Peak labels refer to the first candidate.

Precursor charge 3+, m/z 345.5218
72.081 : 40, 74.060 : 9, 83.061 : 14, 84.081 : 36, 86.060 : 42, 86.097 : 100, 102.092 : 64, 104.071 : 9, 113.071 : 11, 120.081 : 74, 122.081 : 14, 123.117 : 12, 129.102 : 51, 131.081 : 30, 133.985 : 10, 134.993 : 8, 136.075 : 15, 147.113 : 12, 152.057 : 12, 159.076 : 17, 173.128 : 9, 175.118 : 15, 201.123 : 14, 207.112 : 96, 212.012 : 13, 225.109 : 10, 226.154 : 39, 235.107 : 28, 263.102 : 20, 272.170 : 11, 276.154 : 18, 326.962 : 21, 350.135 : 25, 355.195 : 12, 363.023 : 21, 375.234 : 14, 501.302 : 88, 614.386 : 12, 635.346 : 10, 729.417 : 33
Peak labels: 74.060 (y1^2+), 84.081 (Imm-K-NH3), 86.097 (Imm-L/I), 120.081 (Imm-F), 129.102 (y1-H2O), 131.081 (a2), 147.113 (y1), 159.076 (b2), 276.154 (y2), 350.135 (internal SFD), 355.195 (internal PKE), 501.302 (y4), 614.386 (y5), 729.417 (y6)
Proposed sequence: ASFDIPKEK
Confidence: 0.99
Runners-up: none
Modified residues: none | Monoisotopic mass: 1033.5444 Da | Mass error: -0.8 ppm | Intensity explained: 47% | Bonds covered: 6 of 8 | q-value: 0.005 | Taxon: Homo sapiens | Measured neutral mass: 1033.544 Da | Order not shown by the fragments: A1-S2, P6-K7

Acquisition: Organism(s): Homo sapiens. Protease: none. Spectra from Q Exactive HF.